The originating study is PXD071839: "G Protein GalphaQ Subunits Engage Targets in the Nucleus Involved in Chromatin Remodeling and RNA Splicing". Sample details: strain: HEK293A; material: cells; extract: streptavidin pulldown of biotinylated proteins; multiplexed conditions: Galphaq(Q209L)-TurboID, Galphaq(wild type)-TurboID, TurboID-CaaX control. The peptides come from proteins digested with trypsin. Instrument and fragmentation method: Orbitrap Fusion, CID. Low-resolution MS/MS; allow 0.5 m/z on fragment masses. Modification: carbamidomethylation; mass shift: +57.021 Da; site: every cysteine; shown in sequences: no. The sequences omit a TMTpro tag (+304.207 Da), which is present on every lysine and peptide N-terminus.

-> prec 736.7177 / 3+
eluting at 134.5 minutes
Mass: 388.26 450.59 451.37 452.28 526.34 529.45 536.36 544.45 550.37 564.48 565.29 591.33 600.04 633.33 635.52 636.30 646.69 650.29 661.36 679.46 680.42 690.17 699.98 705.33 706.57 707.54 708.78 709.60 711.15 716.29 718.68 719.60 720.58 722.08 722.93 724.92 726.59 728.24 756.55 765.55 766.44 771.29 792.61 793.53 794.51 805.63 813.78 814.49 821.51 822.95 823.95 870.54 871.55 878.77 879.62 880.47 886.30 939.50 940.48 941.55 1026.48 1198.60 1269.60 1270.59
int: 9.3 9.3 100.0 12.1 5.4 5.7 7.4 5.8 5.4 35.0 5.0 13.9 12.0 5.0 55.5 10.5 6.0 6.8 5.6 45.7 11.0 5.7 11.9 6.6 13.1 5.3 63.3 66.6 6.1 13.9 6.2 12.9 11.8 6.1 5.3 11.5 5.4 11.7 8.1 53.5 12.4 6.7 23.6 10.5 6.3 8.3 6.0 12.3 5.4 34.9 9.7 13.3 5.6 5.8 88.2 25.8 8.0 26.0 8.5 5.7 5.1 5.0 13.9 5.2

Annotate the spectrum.
y1 +K	451.37
y2 +L	564.48
y3 +D	679.46
y4 +L	792.61
b6	939.50
b7 +S	1026.48
b9 +GD	1198.60
b9(2+)	600.04
b10 +A	1269.60
b11(2+) +F	708.78
b12(2+) +L	765.55
b13(2+) +D	822.95
b14(2+) +L	879.62
b12-18(2+)	756.55
b14-18(2+)	870.54
y9(2+) or b10(2+)	635.52
y10(2+) or b11-18(2+)	699.98
y1 13C	452.28
y2 13C	565.29
y3 13C	680.42
y4 13C	793.53
b6 13C	940.48
b10 13C	1270.59

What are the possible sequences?
SMGETESGDAFLDLK
Chance of being right: 0.99

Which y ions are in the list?
y1, y2, y3 and y4.

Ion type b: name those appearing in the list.
b6, b7, b9, b10, b11, b12, b13 and b14.

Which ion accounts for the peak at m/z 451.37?
The identity of the m/z 451.37 peak is y1: the last residue (K), charge 1+.

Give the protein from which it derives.
Eukaryotic translation initiation factor 4E transporter (EIF4ENIF1, Q9NRA8), residues 5 to 19.